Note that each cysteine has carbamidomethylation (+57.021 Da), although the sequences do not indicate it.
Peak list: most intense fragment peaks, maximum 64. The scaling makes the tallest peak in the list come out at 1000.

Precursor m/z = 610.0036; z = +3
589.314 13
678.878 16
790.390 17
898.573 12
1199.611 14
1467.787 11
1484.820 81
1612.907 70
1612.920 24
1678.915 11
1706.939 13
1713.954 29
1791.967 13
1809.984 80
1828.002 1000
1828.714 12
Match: NTKQEISEINRVIQR [90%]
Formula: C76H134N26O26
Calculated mass: 1826.9963 Da
Error: -4.0 ppm
Matched intensity: 86%
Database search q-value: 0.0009
Order not fixed by the main ion series: E5-E8, I9-R15
Fragment assignments: y11++ (678.878), y7 (898.573), y12-NH3 (1467.787), y12 (1484.820), y13 (1612.907), y14 (1713.954), precursor (1828.002)

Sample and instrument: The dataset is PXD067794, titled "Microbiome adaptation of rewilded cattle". The sample derives from Bos taurus. Experimental condition: material: feces; setting: rewilded free-ranging herd, forest and coastal foraging; extract: microbial cell protein, in-gel tryptic digest. Enzymatic digestion was performed using trypsin. The measurements were made on timsTOF Pro.